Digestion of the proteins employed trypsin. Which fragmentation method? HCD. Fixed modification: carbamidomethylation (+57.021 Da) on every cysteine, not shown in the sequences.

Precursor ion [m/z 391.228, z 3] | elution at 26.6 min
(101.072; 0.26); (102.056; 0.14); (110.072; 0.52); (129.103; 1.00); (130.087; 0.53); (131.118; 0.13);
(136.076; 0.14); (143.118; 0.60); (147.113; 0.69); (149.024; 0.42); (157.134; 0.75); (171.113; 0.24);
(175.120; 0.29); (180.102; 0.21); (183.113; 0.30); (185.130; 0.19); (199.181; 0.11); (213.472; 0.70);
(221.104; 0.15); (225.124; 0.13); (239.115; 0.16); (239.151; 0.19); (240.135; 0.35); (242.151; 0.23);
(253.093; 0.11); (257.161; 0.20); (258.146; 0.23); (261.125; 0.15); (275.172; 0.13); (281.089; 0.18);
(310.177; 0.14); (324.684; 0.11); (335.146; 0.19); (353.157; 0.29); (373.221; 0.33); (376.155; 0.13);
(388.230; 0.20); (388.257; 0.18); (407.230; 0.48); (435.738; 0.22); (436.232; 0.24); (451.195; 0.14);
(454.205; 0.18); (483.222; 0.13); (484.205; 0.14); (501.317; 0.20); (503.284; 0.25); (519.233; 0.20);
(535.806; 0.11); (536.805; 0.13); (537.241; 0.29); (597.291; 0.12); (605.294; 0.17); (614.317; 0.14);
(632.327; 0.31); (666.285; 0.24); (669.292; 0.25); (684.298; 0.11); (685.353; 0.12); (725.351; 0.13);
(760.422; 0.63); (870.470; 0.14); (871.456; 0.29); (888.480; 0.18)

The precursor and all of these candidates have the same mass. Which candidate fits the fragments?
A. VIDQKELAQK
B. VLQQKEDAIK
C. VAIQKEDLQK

Candidate C. Ion types: b and y; matched: 3 for A, 2 for B and 9 for C.

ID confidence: confident
What each peak is: y1 (147.113), y2 (275.172), y3 (388.257), y4 (503.284), y5 (632.327), y6 (760.422), y7 (888.480), y9(2+) (536.805), b2 (171.113), y1-H2O (129.103), y1-NH3 (130.087), y2-H2O (257.161), y2-NH3 (258.146), y5-H2O (614.317), y7-H2O (870.470), y7-NH3 (871.456), y7-H2O(2+) (435.738), y7-NH3(2+) (436.232), a2 (143.118), Imm-Q (101.072), Imm-E (102.056)